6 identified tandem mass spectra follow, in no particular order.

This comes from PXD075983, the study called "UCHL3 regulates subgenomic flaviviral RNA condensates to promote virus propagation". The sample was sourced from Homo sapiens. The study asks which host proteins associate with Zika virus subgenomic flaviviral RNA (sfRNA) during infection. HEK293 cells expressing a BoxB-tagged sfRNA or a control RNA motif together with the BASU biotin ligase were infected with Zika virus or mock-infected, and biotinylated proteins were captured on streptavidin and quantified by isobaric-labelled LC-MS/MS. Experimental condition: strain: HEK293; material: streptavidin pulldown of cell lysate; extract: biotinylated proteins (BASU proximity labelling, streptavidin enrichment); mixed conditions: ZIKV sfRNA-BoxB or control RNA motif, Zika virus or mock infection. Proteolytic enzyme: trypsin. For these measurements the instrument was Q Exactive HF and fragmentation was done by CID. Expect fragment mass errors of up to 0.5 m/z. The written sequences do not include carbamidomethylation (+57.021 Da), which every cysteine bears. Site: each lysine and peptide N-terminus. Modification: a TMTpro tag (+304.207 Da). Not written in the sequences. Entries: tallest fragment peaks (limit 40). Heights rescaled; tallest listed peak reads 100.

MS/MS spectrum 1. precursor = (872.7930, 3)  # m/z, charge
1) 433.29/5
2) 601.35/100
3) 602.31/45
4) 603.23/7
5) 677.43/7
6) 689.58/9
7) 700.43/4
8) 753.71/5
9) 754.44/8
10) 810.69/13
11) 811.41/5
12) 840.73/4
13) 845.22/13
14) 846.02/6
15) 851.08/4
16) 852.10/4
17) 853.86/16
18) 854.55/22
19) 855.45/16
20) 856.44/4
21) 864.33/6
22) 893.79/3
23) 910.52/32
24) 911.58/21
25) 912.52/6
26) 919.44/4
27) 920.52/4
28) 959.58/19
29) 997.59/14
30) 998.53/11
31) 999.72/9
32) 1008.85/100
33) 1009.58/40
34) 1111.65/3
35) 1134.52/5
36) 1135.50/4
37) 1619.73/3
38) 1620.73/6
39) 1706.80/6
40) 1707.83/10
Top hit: QLMNQSQNEELSPLVPVETR (90%)
Formula: C105[13C]7H187N29[15N]2O38S
Monoisotopic mass: 2615.3550 Da
Observed mass: 2615.357 Da
Peak labels: 433.29 (b1), 601.35 (y5), 602.31 (y5 13C), 677.43 (b3), 689.58 (b9²⁺), 700.43 (y6), 810.69 (b11²⁺), 845.22 (b12-H2O²⁺), 853.86 (b12²⁺), 910.52 (y8), 911.58 (y8 13C), 919.44 (b5), 997.59 (y9), 998.53 (y9 13C), 1008.85 (b15²⁺), 1134.52 (b7), 1135.50 (b7 13C), 1619.73 (b11), 1706.80 (b12)

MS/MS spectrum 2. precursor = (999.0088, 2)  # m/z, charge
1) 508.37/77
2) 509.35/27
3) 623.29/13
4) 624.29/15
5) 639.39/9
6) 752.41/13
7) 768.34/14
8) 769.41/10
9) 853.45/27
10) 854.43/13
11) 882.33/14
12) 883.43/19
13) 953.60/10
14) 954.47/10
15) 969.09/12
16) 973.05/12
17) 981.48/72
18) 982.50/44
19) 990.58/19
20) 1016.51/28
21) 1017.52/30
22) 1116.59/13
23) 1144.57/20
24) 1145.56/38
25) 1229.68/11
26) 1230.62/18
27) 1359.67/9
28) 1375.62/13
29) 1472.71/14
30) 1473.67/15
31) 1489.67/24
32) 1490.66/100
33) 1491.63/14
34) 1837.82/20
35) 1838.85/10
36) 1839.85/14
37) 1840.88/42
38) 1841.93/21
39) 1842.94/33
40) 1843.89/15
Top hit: GYNENVYTEDGK (99%)
Formula: C75[13C]14H135N17[15N]4O30
Monoisotopic mass: 1996.0035 Da
Observed mass: 1996.003 Da
Peak labels: 508.37 (y2), 509.35 (y2 13C), 623.29 (y3), 639.39 (b3), 752.41 (y4), 768.34 (b4), 853.45 (y5), 882.33 (b5), 981.48 (b6), 982.50 (b6 13C), 1016.51 (y6), 1116.59 (a7), 1144.57 (b7), 1229.68 (y8), 1472.71 (y10), 1473.67 (y10 13C), 1489.67 (b10)

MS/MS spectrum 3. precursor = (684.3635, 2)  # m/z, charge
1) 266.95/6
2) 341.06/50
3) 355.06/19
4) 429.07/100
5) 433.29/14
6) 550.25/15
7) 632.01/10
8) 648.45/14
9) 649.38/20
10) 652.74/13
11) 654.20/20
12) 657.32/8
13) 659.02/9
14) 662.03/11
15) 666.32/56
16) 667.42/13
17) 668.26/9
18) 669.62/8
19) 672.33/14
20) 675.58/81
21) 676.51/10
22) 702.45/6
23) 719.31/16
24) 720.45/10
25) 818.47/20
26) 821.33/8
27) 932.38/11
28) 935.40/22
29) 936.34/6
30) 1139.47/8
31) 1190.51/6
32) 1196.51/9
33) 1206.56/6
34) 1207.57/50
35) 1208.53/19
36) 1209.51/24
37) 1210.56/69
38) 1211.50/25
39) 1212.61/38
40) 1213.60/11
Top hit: QNTAVNSSSR (99%)
Formula: C48[13C]7H95N17[15N]2O21
Monoisotopic mass: 1366.7125 Da
Observed mass: 1366.712 Da
Peak labels: 433.29 (b1), 550.25 (y5), 648.45 (b3), 649.38 (y6), 675.58 (p-H2O²⁺), 719.31 (b4), 818.47 (b5), 821.33 (y8), 932.38 (b6), 935.40 (y9), 936.34 (y9 13C)

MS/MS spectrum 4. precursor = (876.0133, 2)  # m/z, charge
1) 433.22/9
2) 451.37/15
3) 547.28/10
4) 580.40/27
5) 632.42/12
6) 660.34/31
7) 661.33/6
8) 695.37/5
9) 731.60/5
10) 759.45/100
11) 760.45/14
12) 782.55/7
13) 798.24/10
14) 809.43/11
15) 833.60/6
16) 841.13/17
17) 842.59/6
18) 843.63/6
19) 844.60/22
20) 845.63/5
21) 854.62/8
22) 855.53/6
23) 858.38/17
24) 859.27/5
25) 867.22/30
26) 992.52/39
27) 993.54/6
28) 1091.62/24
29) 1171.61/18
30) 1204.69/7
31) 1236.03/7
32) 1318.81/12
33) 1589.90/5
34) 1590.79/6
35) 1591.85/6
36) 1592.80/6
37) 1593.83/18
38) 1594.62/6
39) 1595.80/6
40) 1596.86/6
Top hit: QNIVLPSDEK (99%)
Formula: C65[13C]14H133N15[15N]4O24
Monoisotopic mass: 1750.0122 Da
Observed mass: 1750.012 Da
Peak labels: 433.22 (b1), 451.37 (y1), 547.28 (b2), 580.40 (y2), 632.42 (a3), 660.34 (b3), 661.33 (b3 13C), 695.37 (y3), 731.60 (a4), 759.45 (b4), 760.45 (b4 13C), 782.55 (y4), 844.60 (a5), 854.62 (b5-H2O), 867.22 (p-H2O²⁺), 992.52 (y6), 993.54 (y6 13C), 1091.62 (y7), 1171.61 (b8), 1204.69 (y8), 1318.81 (y9)

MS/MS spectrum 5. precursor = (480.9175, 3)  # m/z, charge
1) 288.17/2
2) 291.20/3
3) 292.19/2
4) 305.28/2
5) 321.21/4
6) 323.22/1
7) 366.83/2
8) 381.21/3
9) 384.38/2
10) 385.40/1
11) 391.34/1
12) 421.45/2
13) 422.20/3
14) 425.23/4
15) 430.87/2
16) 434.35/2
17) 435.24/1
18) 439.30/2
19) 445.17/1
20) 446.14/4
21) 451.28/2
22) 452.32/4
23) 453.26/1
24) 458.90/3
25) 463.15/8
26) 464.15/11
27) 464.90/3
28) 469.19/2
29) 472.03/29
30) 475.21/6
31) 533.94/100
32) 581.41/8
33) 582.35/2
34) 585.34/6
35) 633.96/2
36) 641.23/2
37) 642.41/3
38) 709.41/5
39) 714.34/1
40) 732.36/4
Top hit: FEQFCHLR (90%)
Formula: C59[13C]7H98N16[15N]2O16S
Monoisotopic mass: 1439.7304 Da
Observed mass: 1439.731 Da
Peak labels: 288.17 (y2), 425.23 (y3), 430.87 (y6²⁺), 452.32 (b1), 453.26 (b1 13C), 581.41 (b2), 582.35 (b2 13C), 585.34 (y4), 709.41 (b3), 732.36 (y5)

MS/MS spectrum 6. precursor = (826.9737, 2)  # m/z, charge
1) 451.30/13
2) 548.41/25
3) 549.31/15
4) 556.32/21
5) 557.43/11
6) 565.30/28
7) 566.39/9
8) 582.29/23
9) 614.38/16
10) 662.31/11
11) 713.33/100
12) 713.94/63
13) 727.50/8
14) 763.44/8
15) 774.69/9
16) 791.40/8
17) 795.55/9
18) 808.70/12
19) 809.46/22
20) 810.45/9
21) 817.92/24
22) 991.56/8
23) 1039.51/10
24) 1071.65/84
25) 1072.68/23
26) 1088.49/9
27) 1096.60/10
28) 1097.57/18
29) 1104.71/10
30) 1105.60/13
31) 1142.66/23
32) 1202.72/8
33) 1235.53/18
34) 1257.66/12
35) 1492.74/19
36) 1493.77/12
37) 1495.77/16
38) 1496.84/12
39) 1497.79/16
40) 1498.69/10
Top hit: EDITYLYK (90%)
Formula: C65[13C]14H123N11[15N]4O22
Monoisotopic mass: 1651.9318 Da
Observed mass: 1651.933 Da
Peak labels: 451.30 (y1), 614.38 (y2), 662.31 (b3), 727.50 (y3), 763.44 (b4), 817.92 (p-H2O²⁺), 991.56 (y5), 1039.51 (b6), 1104.71 (y6), 1202.72 (b7 or y7-NH3)